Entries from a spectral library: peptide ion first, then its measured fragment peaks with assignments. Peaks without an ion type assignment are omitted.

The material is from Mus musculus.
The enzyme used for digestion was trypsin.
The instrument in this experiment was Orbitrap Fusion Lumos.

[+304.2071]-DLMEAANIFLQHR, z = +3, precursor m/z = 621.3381
<peaks>
102.056 / 531 E immonium
104.054 / 611 M immonium
110.072 / 522 H immonium
120.082 / 348 F immonium
175.120 / 514 y1
186.088 / 199 internal AN
305.218 / 260 intact tag
312.181 / 258 y2
420.245 / 659 b1
440.236 / 306 y3
533.331 / 999 b2
553.320 / 589 y4
664.367 / 867 b3
700.392 / 752 y5
793.411 / 943 b4
813.472 / 249 y6
864.450 / 340 b5
927.526 / 349 y7
1049.528 / 195 b7
</peaks>
Confidence: near certain

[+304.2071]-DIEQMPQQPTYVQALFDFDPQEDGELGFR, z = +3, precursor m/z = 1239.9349
<peaks>
101.071 / 61 Q immonium
120.081 / 112 F immonium
136.076 / 105 Y immonium
175.119 / 138 y1
181.098 / 121 internal PT-H2O
199.109 / 69 internal PT
226.120 / 307 internal PQ
344.162 / 125 internal PTY-H2O
354.179 / 336 internal PQQ
362.174 / 138 internal PTY
379.210 / 132 y3
420.243 / 199 b1
461.242 / 86 internal PTYV
492.295 / 123 y4
533.329 / 142 b2
589.301 / 72 internal PTYVQ
660.336 / 60 internal PTYVQA
662.370 / 276 b3
678.359 / 452 y6
762.434 / 103 a4
790.429 / 771 b4
793.387 / 98 y7
893.474 / 171 a5
921.471 / 999 b5
1146.588 / 137 b7
1147.545 / 893 y10
1274.641 / 174 b8
</peaks>
Confidence: near certain

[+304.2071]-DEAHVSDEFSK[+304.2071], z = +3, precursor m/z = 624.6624
<peaks>
110.072 / 999 H immonium
209.104 / 28 internal AH
305.216 / 52 intact tag
379.196 / 249 b4²⁺
392.250 / 28 a1
420.244 / 88 b1
428.731 / 33 b5²⁺
451.321 / 143 y1
472.245 / 34 b6²⁺
521.295 / 35 a2
529.759 / 74 b7²⁺
538.357 / 131 y2
549.287 / 220 b2
592.326 / 106 a3
594.287 / 40 b8²⁺
620.324 / 728 b3
685.426 / 80 y3
729.391 / 54 a4
757.382 / 103 b4
814.469 / 32 y4
929.488 / 38 y5
1016.532 / 74 y6
</peaks>
Confidence: near certain

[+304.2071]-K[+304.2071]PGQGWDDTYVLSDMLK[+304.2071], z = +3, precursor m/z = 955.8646
<peaks>
305.216 / 513 intact tag
451.323 / 999 y1
564.410 / 388 y2
689.402 / 293 b7²⁺
737.521 / 701 b1
746.906 / 437 b8²⁺
788.431 / 278 b9-H2O²⁺
797.432 / 415 b9²⁺
810.480 / 256 y4
878.955 / 338 b10²⁺
897.509 / 458 y5
</peaks>
Confidence: near certain